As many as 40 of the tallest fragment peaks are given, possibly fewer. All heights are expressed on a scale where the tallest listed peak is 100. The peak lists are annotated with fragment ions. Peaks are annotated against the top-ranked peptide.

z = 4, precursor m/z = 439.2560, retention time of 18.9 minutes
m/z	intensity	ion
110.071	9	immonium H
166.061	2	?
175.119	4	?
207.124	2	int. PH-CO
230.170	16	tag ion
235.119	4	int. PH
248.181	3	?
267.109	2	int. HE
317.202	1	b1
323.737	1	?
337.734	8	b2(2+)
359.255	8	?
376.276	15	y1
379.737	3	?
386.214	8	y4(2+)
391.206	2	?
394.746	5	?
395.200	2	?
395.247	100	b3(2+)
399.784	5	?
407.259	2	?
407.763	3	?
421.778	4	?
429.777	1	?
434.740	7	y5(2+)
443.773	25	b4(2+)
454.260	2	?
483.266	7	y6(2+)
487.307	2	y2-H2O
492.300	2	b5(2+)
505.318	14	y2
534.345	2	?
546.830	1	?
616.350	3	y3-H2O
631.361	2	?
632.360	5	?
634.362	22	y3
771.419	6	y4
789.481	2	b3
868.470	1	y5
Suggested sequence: [+229.1629]-SK[+229.1629]DPPHEEK[+229.1629] - 0.99
PTMs: a TMT 6/10/11-plex tag on the N-terminus, a TMT 6/10/11-plex tag on K2 and a TMT 6/10/11-plex tag on K9 | Molecular formula: C69[13C]12H131N16[15N]3O23 | Monoisotopic mass: 1752.9979 Da | Mass error: -1.7 ppm | Share of listed intensity explained: 81% | Bond coverage: 8 of 8 | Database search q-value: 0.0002 | Taxon: Mus musculus | Order not fixed by the main ion series: none

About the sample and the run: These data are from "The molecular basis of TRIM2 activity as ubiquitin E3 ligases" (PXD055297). Species listed for the study: Homo sapiens and Mus musculus. Lysis, reduction/alkylation, SP3 trypsin digestion, TMT isobaric labelling, pooling, offline high pH reversed-phase fractionation; nanoLC C18 with DDA on Orbitrap Fusion Lumos, positive mode. Sample details: method: TMT isobaric labelling, high pH reversed-phase fractionation, nanoLC-MS/MS DDA; fraction: fraction 10. The proteins had been digested by trypsin. MS2 fragmentation method: HCD.